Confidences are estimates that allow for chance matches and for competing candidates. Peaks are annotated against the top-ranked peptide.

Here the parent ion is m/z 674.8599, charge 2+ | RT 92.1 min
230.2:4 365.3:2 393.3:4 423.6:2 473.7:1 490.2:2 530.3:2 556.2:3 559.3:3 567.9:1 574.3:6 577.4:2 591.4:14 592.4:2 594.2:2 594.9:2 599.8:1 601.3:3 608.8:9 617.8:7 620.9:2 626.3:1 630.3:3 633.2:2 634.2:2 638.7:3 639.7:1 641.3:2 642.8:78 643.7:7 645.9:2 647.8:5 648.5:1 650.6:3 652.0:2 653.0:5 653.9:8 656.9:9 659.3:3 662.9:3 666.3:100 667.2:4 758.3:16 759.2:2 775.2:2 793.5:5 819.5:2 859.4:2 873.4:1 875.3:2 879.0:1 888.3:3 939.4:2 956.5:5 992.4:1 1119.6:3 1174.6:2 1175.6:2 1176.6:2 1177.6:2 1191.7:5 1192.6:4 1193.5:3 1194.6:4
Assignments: 490.2 = y2 +K[+229.1629]N | 591.4 = y3 +T | 793.5 = y5 +SD | 956.5 = y6 +Y | 393.3 = b1 +[+229.1629]-Y | 556.2 = b2 +Y | 758.3 = b4 +SD | 859.4 = b5 +T | 608.8 = b6(2+) +K[+229.1629] | 574.3 = y3-17 | 939.4 = y6-17 | 365.3 = a1 | 666.3 = prec-18(2+) | 592.4 = y3+i | 759.2 = b4+i
Assignment: [+229.1629]-YYSDTK[+229.1629]N
Match confidence: confident, 99%
Other candidates: none in contention
Calculated monoisotopic mass: 1347.7076 Da
Mass error: -1.8 ppm
Share of listed intensity explained: 45%
Backbone bonds with an ion: 5 of 6
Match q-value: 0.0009
Protein's organism: Rattus norvegicus
Order taken from the database: S3-D4

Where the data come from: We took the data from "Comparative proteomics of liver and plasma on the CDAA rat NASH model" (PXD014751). The origin of the sample is Rattus norvegicus. The sample: strain: Han Wistar (RjHan:WI); time: 12 weeks on diet; diet: CDAA and CSAA animals mixed in one TMT plex. The protein sample was treated with trypsin for digestion. The instrument in this experiment was Orbitrap Fusion Lumos; ions were fragmented by CID. Fragment tolerance: 0.5 m/z.